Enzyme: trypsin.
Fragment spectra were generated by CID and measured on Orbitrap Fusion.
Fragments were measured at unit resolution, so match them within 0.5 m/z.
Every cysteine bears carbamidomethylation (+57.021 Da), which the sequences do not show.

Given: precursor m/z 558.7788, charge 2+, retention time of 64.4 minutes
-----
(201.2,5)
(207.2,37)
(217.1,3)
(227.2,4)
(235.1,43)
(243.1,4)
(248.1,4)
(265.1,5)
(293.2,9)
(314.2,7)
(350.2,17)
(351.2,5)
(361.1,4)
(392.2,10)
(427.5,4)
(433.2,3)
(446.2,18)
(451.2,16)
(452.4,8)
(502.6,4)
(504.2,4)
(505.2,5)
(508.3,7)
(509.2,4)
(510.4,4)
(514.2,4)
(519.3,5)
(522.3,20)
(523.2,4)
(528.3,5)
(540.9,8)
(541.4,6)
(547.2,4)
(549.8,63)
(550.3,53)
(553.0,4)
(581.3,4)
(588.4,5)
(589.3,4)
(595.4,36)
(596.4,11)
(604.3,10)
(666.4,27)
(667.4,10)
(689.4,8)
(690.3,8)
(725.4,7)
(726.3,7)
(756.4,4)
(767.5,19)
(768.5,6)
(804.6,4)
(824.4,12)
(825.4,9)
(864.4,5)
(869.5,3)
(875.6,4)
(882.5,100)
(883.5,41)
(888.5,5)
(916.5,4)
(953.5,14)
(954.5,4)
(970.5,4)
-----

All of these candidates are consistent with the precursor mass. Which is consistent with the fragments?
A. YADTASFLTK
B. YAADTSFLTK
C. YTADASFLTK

Choose A, YADTASFLTK.

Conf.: firm
Annotation:
207.2,a2+
217.1,b2-H2O+
235.1,b2+
248.1,y2+
350.2,b3+
351.2,b3+ M+1
361.1,y3+
433.2,b4-H2O+
451.2,b4+
504.2,b5-H2O+
508.3,y4+
522.3,b5+
523.2,b5+ M+1
549.8,precursor-H2O++
581.3,a6+
595.4,y5+
596.4,y5+ M+1
666.4,y6+
667.4,y6+ M+1
756.4,b7+
767.5,y7+
768.5,y7+ M+1
864.4,y8-H2O+
869.5,b8+
882.5,y8+
883.5,y8+ M+1
953.5,y9+
954.5,y9+ M+1
970.5,b9+